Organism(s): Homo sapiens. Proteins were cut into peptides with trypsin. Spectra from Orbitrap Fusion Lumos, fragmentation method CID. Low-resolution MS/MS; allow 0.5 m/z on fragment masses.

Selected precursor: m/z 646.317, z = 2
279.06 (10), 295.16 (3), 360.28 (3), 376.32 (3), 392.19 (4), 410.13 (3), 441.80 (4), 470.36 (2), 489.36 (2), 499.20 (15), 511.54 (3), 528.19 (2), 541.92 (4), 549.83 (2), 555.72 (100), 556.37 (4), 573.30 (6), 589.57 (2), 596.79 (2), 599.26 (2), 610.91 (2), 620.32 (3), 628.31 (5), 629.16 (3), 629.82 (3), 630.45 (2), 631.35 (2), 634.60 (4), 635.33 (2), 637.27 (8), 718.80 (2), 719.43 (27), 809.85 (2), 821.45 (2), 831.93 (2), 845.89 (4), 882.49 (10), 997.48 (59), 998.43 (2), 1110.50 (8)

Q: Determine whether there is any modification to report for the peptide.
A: Yes, the peptide carries a TMT 6/10/11-plex tag on the N-terminus and carbamidomethylation on C2.

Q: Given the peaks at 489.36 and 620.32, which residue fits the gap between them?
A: The match is methionine (M): gap 130.96, residue mass 131.04.

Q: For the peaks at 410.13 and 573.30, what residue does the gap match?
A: Gap 163.17: tyrosine (Y), residue mass 163.06.

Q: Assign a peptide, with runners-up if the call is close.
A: [+229.1629]-VC[+57.0215]MVYDLY
Certainty: almost certain
Other possibilities: none

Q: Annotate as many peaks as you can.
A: 295.16 -> y2, 392.19 -> y3-H2O, 410.13 -> y3, 489.36 -> b2, 573.30 -> y4, 620.32 -> b3, 637.27 -> precursor-H2O++, 719.43 -> b4, 882.49 -> b5, 997.48 -> b6, 998.43 -> b6 M+1, 1110.50 -> b7

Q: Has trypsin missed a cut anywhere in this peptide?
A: Count: 0.

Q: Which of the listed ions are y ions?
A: y2, y3 and y4.

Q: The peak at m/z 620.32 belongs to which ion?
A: The ion b3 gives the peak at m/z 620.32; it corresponds to the first 3 residues (VCM), charge 1+.